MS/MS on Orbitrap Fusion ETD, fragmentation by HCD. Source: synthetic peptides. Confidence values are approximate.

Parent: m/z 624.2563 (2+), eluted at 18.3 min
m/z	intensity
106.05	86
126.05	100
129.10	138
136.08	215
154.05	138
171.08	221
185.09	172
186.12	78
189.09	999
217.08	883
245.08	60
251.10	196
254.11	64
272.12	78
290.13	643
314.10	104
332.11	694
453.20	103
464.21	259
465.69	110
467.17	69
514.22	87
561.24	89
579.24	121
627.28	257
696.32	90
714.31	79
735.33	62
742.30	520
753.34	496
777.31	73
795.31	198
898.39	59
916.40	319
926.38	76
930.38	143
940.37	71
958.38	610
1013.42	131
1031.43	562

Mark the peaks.
106.05 = y_1; 136.08 = immonium Y; 185.09 = PS internal; 186.12 = GK internal; 189.09 = a_2; 217.08 = b_2; 245.08 = ED internal; 272.12 = y_3-H2O; 290.13 = y_3; 314.10 = b_3-H2O; 332.11 = b_3; 453.20 = y_4; 464.21 = DYGK internal; 696.32 = y_6; 735.33 = y_7-H2O; 753.34 = y_7; 777.31 = b_7-H2O; 795.31 = b_7; 898.39 = y_8-H2O; 916.40 = y_8; 930.38 = a_8; 940.37 = b_8-H2O; 958.38 = b_8; 1013.42 = y_9-H2O; 1031.43 = y_9

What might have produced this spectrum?
* SEDYGKDYPSS | secure

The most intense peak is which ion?
m/z 189.09 is labelled a_2, which refers to the first 2 residues (SE), charge 1+, minus CO.